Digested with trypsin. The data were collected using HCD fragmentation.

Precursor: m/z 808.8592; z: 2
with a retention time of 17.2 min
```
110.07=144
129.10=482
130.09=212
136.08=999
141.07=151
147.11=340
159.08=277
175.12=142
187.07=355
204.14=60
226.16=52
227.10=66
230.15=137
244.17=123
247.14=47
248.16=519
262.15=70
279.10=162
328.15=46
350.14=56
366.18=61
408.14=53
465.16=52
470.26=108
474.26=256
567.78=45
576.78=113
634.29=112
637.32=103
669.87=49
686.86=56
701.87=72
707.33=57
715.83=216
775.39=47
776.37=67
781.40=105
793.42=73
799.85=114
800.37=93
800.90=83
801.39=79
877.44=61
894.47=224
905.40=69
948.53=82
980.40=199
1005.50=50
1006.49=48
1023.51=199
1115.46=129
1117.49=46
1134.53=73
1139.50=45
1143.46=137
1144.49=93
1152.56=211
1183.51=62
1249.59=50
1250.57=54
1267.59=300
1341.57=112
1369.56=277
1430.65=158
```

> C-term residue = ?
The residue is lysine (K).

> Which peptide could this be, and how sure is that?
GEYDEETRYPETK
Estimated confidence: 99%
Alternative assignments: none in contention

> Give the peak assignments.
147.11: y1; 248.16: y2; 474.26: y4; 637.32: y5; 793.42: y6; 894.47: y7; 1023.51: y8; 1152.56: y9; 576.78: y9^2; 1267.59: y10; 634.29: y10^2; 1430.65: y11; 715.83: y11^2; 187.07: b2; 350.14: b3; 465.16: b4; 980.40: b8; 1143.46: b9; 1369.56: b11; 129.10: y1-H2O; 130.09: y1-NH3; 230.15: y2-H2O; 877.44: y7-NH3; 1005.50: y8-H2O; 1006.49: y8-NH3; 567.78: y9-H2O^2; 1250.57: y10-NH3; 159.08: a2; 1115.46: a9; 1341.57: a11; 799.85: precursor-H2O^2; 227.10: int. PE; 279.10: int. YD; 328.15: int. PET; 408.14: int. EYD; 136.08: imm. Y

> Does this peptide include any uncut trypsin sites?
1 skipped, after R8.

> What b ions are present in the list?
b2, b3, b4, b8, b9 and b11.